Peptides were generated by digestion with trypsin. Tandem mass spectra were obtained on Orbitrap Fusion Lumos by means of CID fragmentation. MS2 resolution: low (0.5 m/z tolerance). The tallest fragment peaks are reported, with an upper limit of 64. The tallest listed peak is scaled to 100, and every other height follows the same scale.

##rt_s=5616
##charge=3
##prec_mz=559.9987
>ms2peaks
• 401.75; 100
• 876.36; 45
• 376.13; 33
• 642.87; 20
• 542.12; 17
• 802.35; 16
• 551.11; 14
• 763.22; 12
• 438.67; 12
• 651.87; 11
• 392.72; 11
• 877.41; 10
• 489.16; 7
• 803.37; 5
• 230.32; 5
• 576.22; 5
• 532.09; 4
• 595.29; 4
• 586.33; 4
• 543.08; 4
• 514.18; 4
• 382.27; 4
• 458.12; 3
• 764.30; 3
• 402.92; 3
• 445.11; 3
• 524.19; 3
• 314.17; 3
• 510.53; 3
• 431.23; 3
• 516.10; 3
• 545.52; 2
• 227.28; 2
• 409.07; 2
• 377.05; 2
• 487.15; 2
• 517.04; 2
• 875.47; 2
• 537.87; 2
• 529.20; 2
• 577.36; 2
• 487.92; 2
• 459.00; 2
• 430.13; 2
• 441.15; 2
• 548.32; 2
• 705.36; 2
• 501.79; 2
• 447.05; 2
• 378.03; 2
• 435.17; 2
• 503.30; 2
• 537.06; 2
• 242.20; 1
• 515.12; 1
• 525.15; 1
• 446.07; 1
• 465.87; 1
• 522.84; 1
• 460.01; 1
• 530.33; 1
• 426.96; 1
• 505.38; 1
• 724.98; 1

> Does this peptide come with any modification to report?
Yep: a TMT 6/10/11-plex tag on the N-terminus and a TMT 6/10/11-plex tag on K11.

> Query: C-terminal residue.
Lysine (K)

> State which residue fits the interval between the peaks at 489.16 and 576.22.
The step is 87.06; serine (S) has residue mass 87.03 and matches it.

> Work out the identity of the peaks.
y1 = 376.13; y2 = 489.16; y3 = 576.22; y5 = 802.35; y5 2+ = 401.75; b5 = 763.22; b5 2+ = 382.27; b6 = 876.36; b6 2+ = 438.67; b7 2+ = 487.15; b9 2+ = 595.29; b10 2+ = 651.87; y5-H2O 2+ = 392.72; b10-H2O 2+ = 642.87; y1 isotope = 377.05; y3 isotope = 577.36; b5 isotope = 764.30; y5 isotope = 803.37; b6 isotope = 877.41

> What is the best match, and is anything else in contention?
#1 (+229.16)-LDSFAIPESLK(+229.16) [0.99]